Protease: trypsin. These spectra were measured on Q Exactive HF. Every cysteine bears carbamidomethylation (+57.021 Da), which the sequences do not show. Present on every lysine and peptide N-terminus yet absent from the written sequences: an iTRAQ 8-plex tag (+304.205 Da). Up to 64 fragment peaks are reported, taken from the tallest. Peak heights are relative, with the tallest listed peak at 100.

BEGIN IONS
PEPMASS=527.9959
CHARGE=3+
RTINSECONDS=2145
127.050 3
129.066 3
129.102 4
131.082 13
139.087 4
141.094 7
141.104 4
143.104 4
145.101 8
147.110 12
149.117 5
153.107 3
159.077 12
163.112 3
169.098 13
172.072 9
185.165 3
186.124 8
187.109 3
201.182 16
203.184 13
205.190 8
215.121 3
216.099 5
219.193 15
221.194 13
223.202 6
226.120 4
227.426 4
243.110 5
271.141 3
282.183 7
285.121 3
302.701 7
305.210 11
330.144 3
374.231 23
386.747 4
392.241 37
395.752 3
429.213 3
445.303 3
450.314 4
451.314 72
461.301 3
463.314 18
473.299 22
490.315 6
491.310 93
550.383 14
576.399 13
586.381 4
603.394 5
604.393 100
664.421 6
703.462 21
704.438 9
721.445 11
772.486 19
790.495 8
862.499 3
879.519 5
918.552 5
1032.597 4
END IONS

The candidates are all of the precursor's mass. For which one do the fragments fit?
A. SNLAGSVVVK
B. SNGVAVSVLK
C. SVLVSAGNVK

Answer: C
Series b and y, matched ions: 4 for A, 2 for B and 12 for C.

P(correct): 99%
Fragment ions: AG internal at 129.066, SA-28 internal at 131.082, SA internal at 159.077, GN internal at 172.072, tag ion at 305.210, b1 at 392.241, y1 at 451.314, a2 at 463.314, b2-18 at 473.299, b2 at 491.310, y2 at 550.383, a3 at 576.399, b3-18 at 586.381, b3 at 604.393, y3 at 664.421, b4 at 703.462, y4 at 721.445, b5-18 at 772.486, b5 at 790.495, y6-17 at 862.499, y6 at 879.519, b7 at 918.552, b8 at 1032.597